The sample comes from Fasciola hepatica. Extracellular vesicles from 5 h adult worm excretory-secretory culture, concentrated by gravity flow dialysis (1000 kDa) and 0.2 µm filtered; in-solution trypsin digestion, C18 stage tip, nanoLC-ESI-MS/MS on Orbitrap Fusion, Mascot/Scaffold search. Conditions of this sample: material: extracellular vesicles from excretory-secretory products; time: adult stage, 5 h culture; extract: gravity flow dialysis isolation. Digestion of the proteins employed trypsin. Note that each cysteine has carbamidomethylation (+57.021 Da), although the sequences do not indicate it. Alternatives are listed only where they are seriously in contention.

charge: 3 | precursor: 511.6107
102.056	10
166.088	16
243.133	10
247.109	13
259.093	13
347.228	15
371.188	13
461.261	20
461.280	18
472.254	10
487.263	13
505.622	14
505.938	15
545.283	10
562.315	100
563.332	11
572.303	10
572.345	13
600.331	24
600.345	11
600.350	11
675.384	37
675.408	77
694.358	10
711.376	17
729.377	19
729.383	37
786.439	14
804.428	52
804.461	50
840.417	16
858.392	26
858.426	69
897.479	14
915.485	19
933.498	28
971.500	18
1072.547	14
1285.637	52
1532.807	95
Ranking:
- TKQELEELTNSIK (99%)
Molecular formula: C65H113N17O25; Explained intensity: 63%; Backbone bonds with an ion: 6 of 12; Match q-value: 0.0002; Taxon: Fasciola hepatica; Order taken from the database: T1-L5, S11-K13
Explained peaks: 347.228 -> y3+; 461.280 -> y4+; 562.315 -> y5+; 675.408 -> y6+; 804.461 -> y7+; 933.498 -> y8+; 600.331 -> b5+; 729.377 -> b6+; 858.426 -> b7+; 971.500 -> b8+; 1072.547 -> b9+; 545.283 -> y5-NH3+; 786.439 -> y7-H2O+; 915.485 -> y8-H2O+; 711.376 -> b6-H2O+; 840.417 -> b7-H2O+; 505.938 -> p-NH3+++; 1532.807 -> p+; 243.133 -> int(EL); 259.093 -> int(EE); 102.056 -> immonium E